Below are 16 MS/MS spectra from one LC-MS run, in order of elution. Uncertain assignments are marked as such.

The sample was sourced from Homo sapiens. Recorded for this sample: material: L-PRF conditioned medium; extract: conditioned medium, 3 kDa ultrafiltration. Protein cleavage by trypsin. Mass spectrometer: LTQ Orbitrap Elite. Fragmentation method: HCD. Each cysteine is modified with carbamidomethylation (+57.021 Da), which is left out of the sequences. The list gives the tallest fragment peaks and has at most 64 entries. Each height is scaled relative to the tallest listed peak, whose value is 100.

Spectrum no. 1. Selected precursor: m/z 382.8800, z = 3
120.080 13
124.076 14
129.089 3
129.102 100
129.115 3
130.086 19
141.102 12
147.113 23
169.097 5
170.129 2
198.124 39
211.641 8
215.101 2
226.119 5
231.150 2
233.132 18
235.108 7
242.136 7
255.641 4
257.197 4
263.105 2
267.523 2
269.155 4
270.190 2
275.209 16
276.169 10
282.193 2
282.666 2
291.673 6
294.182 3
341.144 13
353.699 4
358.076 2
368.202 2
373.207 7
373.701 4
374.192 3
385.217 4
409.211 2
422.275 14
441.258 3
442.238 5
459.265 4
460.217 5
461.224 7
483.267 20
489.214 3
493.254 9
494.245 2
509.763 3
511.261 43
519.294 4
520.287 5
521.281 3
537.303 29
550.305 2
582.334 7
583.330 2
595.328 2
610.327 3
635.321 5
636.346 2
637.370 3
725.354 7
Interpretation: RLDGS[-18.0106]VDFKK
Certainty: very likely, 90%
Modifications: dehydration on S5
Bond coverage: 8 of 9
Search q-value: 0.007
Peaks accounted for:
m/z 120.080: F immonium
m/z 129.102: y(1)-H2O+
m/z 129.115: a(1)+
m/z 130.086: y(1)-NH3+
m/z 147.113: y(1)+
m/z 211.641: y(3)++
m/z 226.119: GS[-18.0106]V internal
m/z 257.197: y(2)-H2O+
m/z 269.155: y(4)++
m/z 270.190: b(2)+
m/z 275.209: y(2)+
m/z 341.144: DGS[-18.0106]V internal
m/z 385.217: b(3)+
m/z 422.275: y(3)+
m/z 442.238: b(4)+
m/z 483.267: a(5)+
m/z 493.254: b(5)-H2O+
m/z 511.261: b(5)+
m/z 519.294: y(4)-H2O+
m/z 537.303: y(4)+
m/z 582.334: a(6)+
m/z 610.327: b(6)+
m/z 725.354: b(7)+

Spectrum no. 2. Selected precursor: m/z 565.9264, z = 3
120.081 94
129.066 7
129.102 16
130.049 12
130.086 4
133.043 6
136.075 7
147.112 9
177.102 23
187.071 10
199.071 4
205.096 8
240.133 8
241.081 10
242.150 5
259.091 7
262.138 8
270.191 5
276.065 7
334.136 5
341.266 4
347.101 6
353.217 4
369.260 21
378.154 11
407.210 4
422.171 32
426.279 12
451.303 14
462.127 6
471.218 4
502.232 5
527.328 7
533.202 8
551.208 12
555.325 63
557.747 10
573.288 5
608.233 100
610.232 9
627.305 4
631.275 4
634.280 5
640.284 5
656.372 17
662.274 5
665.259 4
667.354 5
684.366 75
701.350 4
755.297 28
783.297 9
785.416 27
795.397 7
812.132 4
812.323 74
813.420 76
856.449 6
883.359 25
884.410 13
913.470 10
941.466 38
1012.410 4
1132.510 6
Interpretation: RLVGEEEAGFGECDK
Certainty: near certain, 99%
Modifications: only the fixed ones
Bond coverage: 13 of 14
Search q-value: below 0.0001
Peaks accounted for:
m/z 120.081: F immonium
m/z 129.066: AG internal
m/z 129.102: y(1)-H2O+
m/z 130.086: y(1)-NH3+
m/z 133.043: C(cam) immonium
m/z 147.112: y(1)+
m/z 177.102: GF-CO internal
m/z 187.071: GE internal
m/z 205.096: GF internal
m/z 241.081: EE-H2O internal
m/z 259.091: EE internal
m/z 262.138: y(2)+
m/z 270.191: b(2)+
m/z 276.065: CD internal
m/z 334.136: FGE internal
m/z 341.266: a(3)+
m/z 347.101: GEC internal
m/z 369.260: b(3)+
m/z 378.154: y(6)++
m/z 407.210: b(7)++
m/z 422.171: y(3)+
m/z 426.279: b(4)+
m/z 462.127: GECD internal
m/z 527.328: a(5)+
m/z 533.202: y(4)-H2O+
m/z 551.208: y(4)+
m/z 555.325: b(5)+
m/z 573.288: b(11)++
m/z 608.233: y(5)+
m/z 656.372: a(6)+
m/z 684.366: b(6)+
m/z 755.297: y(6)+
m/z 785.416: a(7)+
m/z 795.397: b(7)-H2O+
m/z 812.323: y(7)+
m/z 813.420: b(7)+
m/z 883.359: y(8)+
m/z 913.470: a(9)+
m/z 941.466: b(9)+
m/z 1012.410: y(9)+

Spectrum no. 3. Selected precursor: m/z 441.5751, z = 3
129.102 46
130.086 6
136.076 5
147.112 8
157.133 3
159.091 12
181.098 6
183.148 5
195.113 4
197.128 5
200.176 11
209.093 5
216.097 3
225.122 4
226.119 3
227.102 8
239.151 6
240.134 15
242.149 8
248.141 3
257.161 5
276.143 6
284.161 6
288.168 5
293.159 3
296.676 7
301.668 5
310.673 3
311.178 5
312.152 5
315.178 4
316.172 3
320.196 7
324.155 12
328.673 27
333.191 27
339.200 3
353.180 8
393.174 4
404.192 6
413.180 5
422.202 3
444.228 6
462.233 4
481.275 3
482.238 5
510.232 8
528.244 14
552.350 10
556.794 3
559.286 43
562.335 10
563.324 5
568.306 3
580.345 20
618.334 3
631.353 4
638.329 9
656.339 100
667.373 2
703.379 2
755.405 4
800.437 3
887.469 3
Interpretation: SQLQ[-17.0265]KVPPEWK
Certainty: toss-up, 50%
Next best: SQ[-17.0265]LQKVPPEWK (long shot, 20%)
The doubt is over which residue is modified.
Peaks accounted for for the first candidate:
m/z 129.102: y(1)-H2O+
m/z 130.086: y(1)-NH3+
m/z 147.112: y(1)+
m/z 159.091: W immonium
m/z 195.113: PP internal
m/z 197.128: VP internal
m/z 209.093: PE-H2O internal
m/z 216.097: b(2)+
m/z 225.122: LQ[-17.0265] internal
m/z 227.102: PE internal
m/z 240.134: Q[-17.0265]K internal
m/z 242.149: QL internal
m/z 276.143: b(5)-NH3++
m/z 312.152: b(3)-NH3+
m/z 315.178: y(2)-H2O+
m/z 324.155: PPE internal
m/z 328.673: y(5)++
m/z 333.191: y(2)+
m/z 339.200: Q[-17.0265]KV internal
m/z 353.180: QLQ[-17.0265] internal
m/z 413.180: PEW internal
m/z 422.202: b(4)-H2O+
m/z 444.228: y(3)-H2O+
m/z 462.233: y(3)+
m/z 481.275: QLQ[-17.0265]K internal
m/z 510.232: PPEW internal
m/z 559.286: y(4)+
m/z 568.306: b(5)+
m/z 638.329: y(5)-H2O+
m/z 656.339: y(5)+
m/z 667.373: b(6)+
m/z 755.405: y(6)+

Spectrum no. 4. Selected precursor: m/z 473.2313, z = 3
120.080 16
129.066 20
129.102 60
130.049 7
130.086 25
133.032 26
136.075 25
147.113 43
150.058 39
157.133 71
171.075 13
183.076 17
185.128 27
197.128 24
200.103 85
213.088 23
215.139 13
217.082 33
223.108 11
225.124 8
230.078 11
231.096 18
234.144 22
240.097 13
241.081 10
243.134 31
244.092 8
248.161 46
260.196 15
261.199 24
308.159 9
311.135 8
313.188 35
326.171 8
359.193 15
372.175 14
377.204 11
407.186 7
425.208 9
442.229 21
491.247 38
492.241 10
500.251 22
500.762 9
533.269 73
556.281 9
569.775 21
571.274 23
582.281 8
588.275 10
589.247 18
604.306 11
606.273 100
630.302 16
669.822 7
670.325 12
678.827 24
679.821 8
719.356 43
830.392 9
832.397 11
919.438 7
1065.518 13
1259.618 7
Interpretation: AQLEEQLDNETK
Certainty: near certain, 99%
Modifications: none
Bond coverage: 10 of 11
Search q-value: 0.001
Peaks accounted for:
m/z 129.102: y(1)-H2O+
m/z 130.086: y(1)-NH3+
m/z 147.113: y(1)+
m/z 183.076: b(2)-NH3+
m/z 200.103: b(2)+
m/z 248.161: y(2)+
m/z 313.188: b(3)+
m/z 359.193: y(3)-H2O+
m/z 372.175: LEE internal
m/z 377.204: y(3)+
m/z 425.208: b(4)-NH3+
m/z 442.229: b(4)+
m/z 491.247: y(4)+
m/z 571.274: b(5)+
m/z 589.247: y(5)-NH3+
m/z 606.273: y(5)+
m/z 719.356: y(6)+
m/z 830.392: y(7)-NH3+

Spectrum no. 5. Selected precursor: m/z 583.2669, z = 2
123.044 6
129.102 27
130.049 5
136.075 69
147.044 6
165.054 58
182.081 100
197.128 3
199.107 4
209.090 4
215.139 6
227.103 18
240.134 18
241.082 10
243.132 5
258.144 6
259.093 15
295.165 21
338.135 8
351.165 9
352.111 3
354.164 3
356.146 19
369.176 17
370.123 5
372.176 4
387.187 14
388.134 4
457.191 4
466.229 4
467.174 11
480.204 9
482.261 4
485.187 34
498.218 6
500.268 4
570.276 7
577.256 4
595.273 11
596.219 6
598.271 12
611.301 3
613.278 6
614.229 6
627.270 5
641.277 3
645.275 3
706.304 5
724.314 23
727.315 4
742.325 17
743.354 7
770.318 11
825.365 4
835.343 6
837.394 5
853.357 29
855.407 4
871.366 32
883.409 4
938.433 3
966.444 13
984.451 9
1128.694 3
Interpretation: EKEPEEELY
Certainty: near certain, 99%
Modifications: none
Bond coverage: 6 of 8
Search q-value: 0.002
Peaks accounted for:
m/z 136.075: Y immonium
m/z 182.081: y(1)+
m/z 199.107: EP-CO internal
m/z 209.090: EP-H2O internal
m/z 215.139: EL-CO internal
m/z 227.103: EP internal
m/z 240.134: b(2)-H2O+
m/z 241.082: EE-H2O internal
m/z 243.132: EL internal
m/z 258.144: b(2)+
m/z 259.093: EE internal
m/z 295.165: y(2)+
m/z 338.135: EPE-H2O internal
m/z 354.164: EEL-H2O internal
m/z 356.146: EPE internal
m/z 369.176: b(3)-H2O+
m/z 370.123: EEE-H2O internal
m/z 372.176: EEL internal
m/z 387.187: b(3)+
m/z 388.134: EEE internal
m/z 466.229: b(4)-H2O+
m/z 485.187: EPEE internal
m/z 595.273: b(5)-H2O+
m/z 598.271: PEEEL internal
m/z 613.278: b(5)+
m/z 724.314: b(6)-H2O+
m/z 742.325: b(6)+
m/z 853.357: b(7)-H2O+
m/z 871.366: b(7)+
m/z 966.444: b(8)-H2O+
m/z 984.451: b(8)+

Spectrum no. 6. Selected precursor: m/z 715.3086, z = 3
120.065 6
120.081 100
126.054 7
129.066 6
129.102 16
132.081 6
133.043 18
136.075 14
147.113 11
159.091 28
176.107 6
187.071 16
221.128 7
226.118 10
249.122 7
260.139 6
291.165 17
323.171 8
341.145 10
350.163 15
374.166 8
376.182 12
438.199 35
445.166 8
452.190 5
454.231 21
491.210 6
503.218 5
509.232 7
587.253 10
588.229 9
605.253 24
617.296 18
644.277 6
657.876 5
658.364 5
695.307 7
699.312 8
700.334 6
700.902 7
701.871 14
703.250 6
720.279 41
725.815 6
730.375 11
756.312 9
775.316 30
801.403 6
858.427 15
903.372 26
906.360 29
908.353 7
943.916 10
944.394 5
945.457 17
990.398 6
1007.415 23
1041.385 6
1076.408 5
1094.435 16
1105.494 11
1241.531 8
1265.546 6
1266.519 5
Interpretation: ADAPPQDPSCCSGALYYGSK
Certainty: near certain, 99%
Modifications: only the fixed ones
Bond coverage: 13 of 19
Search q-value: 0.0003
Peaks accounted for:
m/z 129.102: y(1)-H2O+
m/z 133.043: C(cam) immonium
m/z 136.075: Y immonium
m/z 147.113: y(1)+
m/z 187.071: b(2)+
m/z 291.165: y(3)+
m/z 323.171: PPQ internal
m/z 341.145: PQD internal
m/z 438.199: PPQD internal
m/z 454.231: y(4)+
m/z 617.296: y(5)+
m/z 695.307: b(7)+
m/z 730.375: y(6)+
m/z 775.316: b(8)-NH3+
m/z 801.403: y(7)+
m/z 858.427: y(8)+
m/z 943.916: y(17)++
m/z 945.457: y(9)+
m/z 1105.494: y(10)+
m/z 1265.546: y(11)+

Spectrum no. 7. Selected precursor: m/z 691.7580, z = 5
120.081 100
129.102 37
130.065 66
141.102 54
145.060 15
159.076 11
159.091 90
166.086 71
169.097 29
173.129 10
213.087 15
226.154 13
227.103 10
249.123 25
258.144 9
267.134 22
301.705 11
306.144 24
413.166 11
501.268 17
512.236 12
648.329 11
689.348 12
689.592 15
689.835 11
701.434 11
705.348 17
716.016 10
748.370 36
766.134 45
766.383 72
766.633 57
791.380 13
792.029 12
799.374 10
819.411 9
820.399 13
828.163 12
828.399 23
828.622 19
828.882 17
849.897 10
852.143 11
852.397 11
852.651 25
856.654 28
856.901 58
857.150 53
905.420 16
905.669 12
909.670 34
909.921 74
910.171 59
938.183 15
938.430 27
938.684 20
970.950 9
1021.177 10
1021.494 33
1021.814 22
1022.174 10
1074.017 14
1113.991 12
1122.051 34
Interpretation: APPKPPLPEGEVPPPRPPPPEEKDEEFPEQK
Certainty: very likely, 90%
Modifications: none
Bond coverage: 8 of 30
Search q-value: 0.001
Peaks accounted for:
m/z 120.081: F immonium
m/z 129.102: y(1)-H2O+
m/z 141.102: a(2)+
m/z 169.097: b(2)+
m/z 258.144: y(2)-NH3+
m/z 501.268: y(4)+
m/z 648.329: y(5)+
m/z 701.434: b(7)+
m/z 716.016: y(18)+++
m/z 748.370: y(19)+++
m/z 849.897: y(14)++
m/z 1021.177: y(27)+++
m/z 1122.051: y(19)++

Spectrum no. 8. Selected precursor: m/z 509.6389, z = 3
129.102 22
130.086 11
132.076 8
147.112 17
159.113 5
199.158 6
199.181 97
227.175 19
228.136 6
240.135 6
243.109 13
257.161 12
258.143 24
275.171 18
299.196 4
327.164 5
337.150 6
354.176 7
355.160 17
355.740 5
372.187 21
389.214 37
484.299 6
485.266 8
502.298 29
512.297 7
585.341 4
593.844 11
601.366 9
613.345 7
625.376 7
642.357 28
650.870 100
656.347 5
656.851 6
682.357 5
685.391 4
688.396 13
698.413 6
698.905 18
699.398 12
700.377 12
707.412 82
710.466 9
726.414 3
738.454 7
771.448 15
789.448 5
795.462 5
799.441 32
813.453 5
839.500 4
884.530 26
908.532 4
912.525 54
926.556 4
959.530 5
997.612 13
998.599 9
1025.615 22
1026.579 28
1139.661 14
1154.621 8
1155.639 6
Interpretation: ILNARGLTSVINQK
Certainty: near certain, 99%
Modifications: none
Bond coverage: 11 of 13
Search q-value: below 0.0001
Peaks accounted for:
m/z 129.102: y(1)-H2O+
m/z 130.086: y(1)-NH3+
m/z 147.112: y(1)+
m/z 199.181: a(2)+
m/z 227.175: b(2)+
m/z 228.136: LN internal
m/z 243.109: NQ internal
m/z 257.161: y(2)-H2O+
m/z 258.143: y(2)-NH3+
m/z 275.171: y(2)+
m/z 372.187: y(3)-NH3+
m/z 389.214: y(3)+
m/z 485.266: y(4)-NH3+
m/z 502.298: y(4)+
m/z 593.844: y(11)++
m/z 601.366: y(5)+
m/z 625.376: b(6)+
m/z 642.357: y(12)-NH3++
m/z 650.870: y(12)++
m/z 688.396: y(6)+
m/z 698.413: y(13)-H2O++
m/z 698.905: y(13)-NH3++
m/z 707.412: y(13)++
m/z 710.466: a(7)+
m/z 738.454: b(7)+
m/z 789.448: y(7)+
m/z 839.500: b(8)+
m/z 908.532: b(9)-H2O+
m/z 997.612: a(10)+
m/z 1025.615: b(10)+

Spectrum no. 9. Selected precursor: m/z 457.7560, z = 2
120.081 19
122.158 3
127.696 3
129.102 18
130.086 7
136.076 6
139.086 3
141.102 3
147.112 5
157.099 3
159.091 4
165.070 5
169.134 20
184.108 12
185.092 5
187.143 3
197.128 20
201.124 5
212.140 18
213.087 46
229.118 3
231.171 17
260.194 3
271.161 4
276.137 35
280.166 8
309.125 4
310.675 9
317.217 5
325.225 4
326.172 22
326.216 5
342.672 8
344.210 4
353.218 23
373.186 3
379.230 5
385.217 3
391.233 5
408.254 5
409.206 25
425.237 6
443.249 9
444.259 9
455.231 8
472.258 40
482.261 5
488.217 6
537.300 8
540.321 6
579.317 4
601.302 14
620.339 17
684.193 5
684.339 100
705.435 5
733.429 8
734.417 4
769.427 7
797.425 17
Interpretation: M[+15.9949]KPVPDLV
Certainty: very likely, 95%
Modifications: oxidation on M1
Bond coverage: 5 of 7
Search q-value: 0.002
Peaks accounted for:
m/z 212.140: b(2)-CH4SO+
m/z 231.171: y(2)+
m/z 276.137: b(2)+
m/z 325.225: KPV internal
m/z 326.172: PDL internal
m/z 342.672: b(6)++
m/z 373.186: b(3)+
m/z 409.206: PVPD internal
m/z 425.237: y(4)-H2O+
m/z 443.249: y(4)+
m/z 455.231: b(4)-NH3+
m/z 472.258: b(4)+
m/z 620.339: b(6)-CH4SO+
m/z 684.339: b(6)+
m/z 733.429: b(7)-CH4SO+
m/z 769.427: a(7)+
m/z 797.425: b(7)+

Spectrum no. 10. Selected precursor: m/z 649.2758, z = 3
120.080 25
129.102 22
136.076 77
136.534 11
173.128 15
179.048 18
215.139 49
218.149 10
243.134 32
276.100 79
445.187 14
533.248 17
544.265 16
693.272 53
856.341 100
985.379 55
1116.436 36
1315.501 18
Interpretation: LESDVSAQMEYCRTPC
Certainty: near certain, 99%
Modifications: only the fixed ones
Bond coverage: 11 of 15
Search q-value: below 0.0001
Peaks accounted for:
m/z 136.076: Y immonium
m/z 179.048: y(1)+
m/z 215.139: a(2)+
m/z 243.134: b(2)+
m/z 276.100: y(2)+
m/z 445.187: b(4)+
m/z 533.248: y(4)+
m/z 544.265: b(5)+
m/z 693.272: y(5)+
m/z 856.341: y(6)+
m/z 985.379: y(7)+
m/z 1116.436: y(8)+
m/z 1315.501: y(10)+

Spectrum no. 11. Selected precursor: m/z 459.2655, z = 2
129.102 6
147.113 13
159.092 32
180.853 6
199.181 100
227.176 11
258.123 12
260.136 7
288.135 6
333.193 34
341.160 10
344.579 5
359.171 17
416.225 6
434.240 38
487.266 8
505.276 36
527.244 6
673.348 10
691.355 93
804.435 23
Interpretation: IIWATWK
Certainty: near certain, 99%
Modifications: none
Bond coverage: 6 of 6
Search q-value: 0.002
Peaks accounted for:
m/z 129.102: y(1)-H2O+
m/z 147.113: y(1)+
m/z 159.092: W immonium
m/z 199.181: a(2)+
m/z 227.176: b(2)+
m/z 258.123: WA internal
m/z 288.135: TW internal
m/z 333.193: y(2)+
m/z 341.160: WAT-H2O internal
m/z 359.171: WAT internal
m/z 416.225: y(3)-H2O+
m/z 434.240: y(3)+
m/z 487.266: y(4)-H2O+
m/z 505.276: y(4)+
m/z 673.348: y(5)-H2O+
m/z 691.355: y(5)+
m/z 804.435: y(6)+

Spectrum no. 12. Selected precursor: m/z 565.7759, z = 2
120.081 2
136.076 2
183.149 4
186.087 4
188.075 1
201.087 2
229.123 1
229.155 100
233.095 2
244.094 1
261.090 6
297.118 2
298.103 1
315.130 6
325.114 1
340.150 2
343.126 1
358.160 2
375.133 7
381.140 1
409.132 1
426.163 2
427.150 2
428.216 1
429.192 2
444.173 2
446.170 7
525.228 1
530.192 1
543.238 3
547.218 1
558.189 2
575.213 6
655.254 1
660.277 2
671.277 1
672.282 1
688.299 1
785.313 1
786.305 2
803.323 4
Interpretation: MENAELDVPI
Certainty: near certain, 99%
Modifications: none
Bond coverage: 7 of 9
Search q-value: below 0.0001
Peaks accounted for:
m/z 186.087: NA internal
m/z 201.087: AE internal
m/z 229.155: y(2)+
m/z 233.095: a(2)+
m/z 244.094: EN internal
m/z 261.090: b(2)+
m/z 297.118: ENA-H2O internal
m/z 315.130: ENA internal
m/z 340.150: ELD-H2O internal
m/z 358.160: ELD internal
m/z 375.133: b(3)+
m/z 428.216: NAEL internal
m/z 444.173: ENAE internal
m/z 446.170: b(4)+
m/z 547.218: a(5)+
m/z 558.189: b(5)-NH3+
m/z 575.213: b(5)+
m/z 671.277: b(6)-NH3+
m/z 688.299: b(6)+
m/z 785.313: b(7)-H2O+
m/z 803.323: b(7)+

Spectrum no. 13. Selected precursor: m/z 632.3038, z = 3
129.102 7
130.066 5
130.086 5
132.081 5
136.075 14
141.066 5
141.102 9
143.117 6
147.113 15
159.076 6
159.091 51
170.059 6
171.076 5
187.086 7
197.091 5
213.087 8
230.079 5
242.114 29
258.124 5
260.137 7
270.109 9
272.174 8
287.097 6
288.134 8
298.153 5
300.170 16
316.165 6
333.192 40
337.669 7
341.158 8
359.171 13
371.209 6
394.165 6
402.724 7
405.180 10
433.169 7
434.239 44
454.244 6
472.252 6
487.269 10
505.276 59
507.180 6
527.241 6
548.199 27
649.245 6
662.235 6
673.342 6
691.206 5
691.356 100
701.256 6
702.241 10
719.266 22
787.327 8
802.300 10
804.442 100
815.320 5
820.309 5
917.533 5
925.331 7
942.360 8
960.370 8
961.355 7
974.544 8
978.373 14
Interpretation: ASTPN[+0.9840]GYDNGIIWATWK
Certainty: likely, 65%
Next best: ASTPNGYDN[+0.9840]GIIWATWK (long shot, 30%)
The doubt is over which residue is modified.
Peaks accounted for for the first candidate:
m/z 129.102: y(1)-H2O+
m/z 130.086: y(1)-NH3+
m/z 136.075: Y immonium
m/z 141.066: b(2)-H2O+
m/z 147.113: y(1)+
m/z 159.076: b(2)+
m/z 159.091: W immonium
m/z 213.087: PN[+0.9840] internal
m/z 230.079: DN internal
m/z 242.114: b(3)-H2O+
m/z 258.124: WA internal
m/z 260.137: TW-CO internal
m/z 270.109: PN[+0.9840]G internal
m/z 272.174: IW-CO internal
m/z 287.097: DNG internal
m/z 288.134: TW internal
m/z 300.170: IW internal
m/z 316.165: y(2)-NH3+
m/z 333.192: y(2)+
m/z 337.669: y(5)-NH3++
m/z 341.158: WAT-H2O internal
m/z 359.171: WAT internal
m/z 371.209: IWA internal
m/z 402.724: y(6)++
m/z 433.169: PN[+0.9840]GY internal
m/z 434.239: y(3)+
m/z 472.252: IWAT internal
m/z 487.269: y(4)-H2O+
m/z 505.276: y(4)+
m/z 548.199: PN[+0.9840]GYD internal
m/z 673.342: y(5)-H2O+
m/z 691.356: y(5)+
m/z 804.442: y(6)+
m/z 960.370: b(10)-H2O+
m/z 961.355: b(10)-NH3+
m/z 974.544: y(8)+
m/z 978.373: b(10)+

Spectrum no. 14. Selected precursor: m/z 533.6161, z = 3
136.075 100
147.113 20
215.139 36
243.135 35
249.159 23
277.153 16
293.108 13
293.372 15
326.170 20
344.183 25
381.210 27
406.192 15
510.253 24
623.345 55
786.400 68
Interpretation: LETIDQLYLEYAK
Certainty: near certain, 99%
Modifications: none
Bond coverage: 7 of 12
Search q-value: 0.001
Peaks accounted for:
m/z 136.075: Y immonium
m/z 147.113: y(1)+
m/z 215.139: a(2)+
m/z 243.135: b(2)+
m/z 249.159: LY-CO internal
m/z 277.153: LY internal
m/z 326.170: b(3)-H2O+
m/z 344.183: b(3)+
m/z 381.210: y(3)+
m/z 510.253: y(4)+
m/z 623.345: y(5)+
m/z 786.400: y(6)+

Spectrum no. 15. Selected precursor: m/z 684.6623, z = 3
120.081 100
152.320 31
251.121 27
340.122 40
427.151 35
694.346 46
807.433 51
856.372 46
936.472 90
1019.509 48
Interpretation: DSHSLTTNIM[+15.9949]EILRGDFS
Certainty: very likely, 90%
Modifications: oxidation on M10
Bond coverage: 6 of 17
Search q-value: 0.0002
Peaks accounted for:
m/z 120.081: F immonium
m/z 340.122: b(3)+
m/z 427.151: b(4)+
m/z 694.346: y(6)+
m/z 807.433: y(7)+
m/z 856.372: b(8)+
m/z 936.472: y(8)+
m/z 1019.509: y(9)-CH4SO+

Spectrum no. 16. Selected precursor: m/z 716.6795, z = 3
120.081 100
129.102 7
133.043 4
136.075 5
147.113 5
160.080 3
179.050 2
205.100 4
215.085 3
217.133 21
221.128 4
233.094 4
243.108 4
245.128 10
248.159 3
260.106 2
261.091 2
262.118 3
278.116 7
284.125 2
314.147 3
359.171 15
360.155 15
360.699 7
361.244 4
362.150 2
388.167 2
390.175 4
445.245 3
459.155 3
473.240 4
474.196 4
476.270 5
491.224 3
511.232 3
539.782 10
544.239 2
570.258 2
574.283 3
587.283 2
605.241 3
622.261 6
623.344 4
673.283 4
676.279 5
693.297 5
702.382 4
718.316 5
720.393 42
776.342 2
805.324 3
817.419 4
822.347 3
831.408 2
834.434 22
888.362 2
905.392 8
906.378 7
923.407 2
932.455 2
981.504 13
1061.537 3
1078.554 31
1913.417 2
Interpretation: MTFNQAETFPFNPFDLTK
Certainty: very likely, 90%
Modifications: none
Bond coverage: 13 of 17
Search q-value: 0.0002
Peaks accounted for:
m/z 120.081: F immonium
m/z 129.102: y(1)-H2O+
m/z 147.113: y(1)+
m/z 205.100: a(2)+
m/z 215.085: b(2)-H2O+
m/z 217.133: FP-CO internal
m/z 233.094: b(2)+
m/z 243.108: NQ internal
m/z 245.128: FP internal
m/z 248.159: y(2)+
m/z 262.118: FN internal
m/z 314.147: NQA internal
m/z 359.171: PFN internal
m/z 360.155: PFD internal
m/z 360.699: y(6)++
m/z 361.244: y(3)+
m/z 362.150: b(3)-H2O+
m/z 390.175: FNQ internal
m/z 473.240: PFDL internal
m/z 474.196: NPFD internal
m/z 476.270: y(4)+
m/z 491.224: TFNQ internal
m/z 539.782: y(9)++
m/z 574.283: PFDLT internal
m/z 605.241: b(5)-NH3+
m/z 622.261: b(5)+
m/z 623.344: y(5)+
m/z 676.279: b(6)-NH3+
m/z 693.297: b(6)+
m/z 702.382: y(6)-H2O+
m/z 718.316: PFNPFD internal
m/z 720.393: y(6)+
m/z 805.324: b(7)-NH3+
m/z 817.419: y(7)-NH3+
m/z 822.347: b(7)+
m/z 834.434: y(7)+
m/z 905.392: b(8)-H2O+
m/z 906.378: b(8)-NH3+
m/z 981.504: y(8)+
m/z 1061.537: y(9)-NH3+
m/z 1078.554: y(9)+